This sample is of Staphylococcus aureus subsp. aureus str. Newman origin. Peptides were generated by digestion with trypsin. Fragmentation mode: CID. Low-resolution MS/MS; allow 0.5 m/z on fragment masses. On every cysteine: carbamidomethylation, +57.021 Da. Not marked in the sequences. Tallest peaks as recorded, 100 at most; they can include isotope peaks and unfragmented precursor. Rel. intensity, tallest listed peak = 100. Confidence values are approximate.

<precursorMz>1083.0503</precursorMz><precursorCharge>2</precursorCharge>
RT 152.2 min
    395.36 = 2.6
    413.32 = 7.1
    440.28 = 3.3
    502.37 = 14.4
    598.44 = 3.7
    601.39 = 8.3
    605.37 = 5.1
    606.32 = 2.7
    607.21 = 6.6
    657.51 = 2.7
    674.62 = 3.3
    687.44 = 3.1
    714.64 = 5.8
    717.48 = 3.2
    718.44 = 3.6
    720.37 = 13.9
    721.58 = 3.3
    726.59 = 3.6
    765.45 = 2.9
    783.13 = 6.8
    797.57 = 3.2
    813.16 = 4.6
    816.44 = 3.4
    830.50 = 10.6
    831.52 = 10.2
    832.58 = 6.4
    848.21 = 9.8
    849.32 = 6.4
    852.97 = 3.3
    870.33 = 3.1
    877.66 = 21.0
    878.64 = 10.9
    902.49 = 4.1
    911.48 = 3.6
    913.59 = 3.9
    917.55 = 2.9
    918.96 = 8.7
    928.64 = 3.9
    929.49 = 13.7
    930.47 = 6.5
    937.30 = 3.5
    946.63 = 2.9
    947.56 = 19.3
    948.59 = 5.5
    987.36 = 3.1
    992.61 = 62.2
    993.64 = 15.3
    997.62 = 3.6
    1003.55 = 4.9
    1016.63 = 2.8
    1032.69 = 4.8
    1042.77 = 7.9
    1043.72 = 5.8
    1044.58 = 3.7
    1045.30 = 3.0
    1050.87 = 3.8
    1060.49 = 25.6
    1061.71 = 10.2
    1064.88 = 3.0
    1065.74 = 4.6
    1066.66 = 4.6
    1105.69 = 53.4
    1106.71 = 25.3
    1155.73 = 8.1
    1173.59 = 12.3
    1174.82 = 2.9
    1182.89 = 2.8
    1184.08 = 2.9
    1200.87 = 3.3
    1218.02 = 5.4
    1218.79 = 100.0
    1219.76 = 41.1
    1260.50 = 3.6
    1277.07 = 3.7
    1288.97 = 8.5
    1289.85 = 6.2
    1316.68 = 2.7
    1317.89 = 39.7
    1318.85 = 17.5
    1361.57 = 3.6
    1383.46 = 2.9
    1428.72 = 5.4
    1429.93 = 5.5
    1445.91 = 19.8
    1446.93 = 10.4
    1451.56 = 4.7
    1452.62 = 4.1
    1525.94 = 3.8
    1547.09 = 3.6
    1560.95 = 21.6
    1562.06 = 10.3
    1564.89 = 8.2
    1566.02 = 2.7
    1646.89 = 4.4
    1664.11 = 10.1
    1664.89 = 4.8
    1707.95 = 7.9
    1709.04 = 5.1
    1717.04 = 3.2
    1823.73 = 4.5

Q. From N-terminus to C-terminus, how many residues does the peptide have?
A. 19 amino acid residues.

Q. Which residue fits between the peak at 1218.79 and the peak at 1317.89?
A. For a gap of 99.10, the match is valine (V), with residue mass 99.07.

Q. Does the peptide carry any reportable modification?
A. Yes, it carries a heavy SILAC label on K19.

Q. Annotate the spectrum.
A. 502.37 y4, 601.39 y5, 877.66 y7, 992.61 y8, 1105.69 y9, 1218.79 y10, 1317.89 y11, 1445.91 y12, 1560.95 y13, 1707.95 y14, 605.37 b6, 720.37 b7, 947.56 b9, 1060.49 b10, 1173.59 b11, 1564.89 b14, 1664.11 b15, 413.32 y3-H2O, 440.28 b5-H2O, 830.50 b8-H2O, 929.49 b9-H2O, 1155.73 b11-H2O, 1646.89 b15-NH3, 878.64 y7 isotope, 948.59 b9 isotope, 993.64 y8 isotope, 1106.71 y9 isotope, 1219.76 y10 isotope, 1318.85 y11 isotope, 1446.93 y12 isotope, 1562.06 y13 isotope, 1566.02 b14 isotope, 1709.04 y14 isotope

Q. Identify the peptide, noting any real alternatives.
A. LGGDDFDQVIIDYLVAEFK(+8.01) - 99%

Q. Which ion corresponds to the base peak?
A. The peak at m/z 1218.79 belongs to y10, i.e. the last 10 residues (IIDYLVAEFK), charge 1+.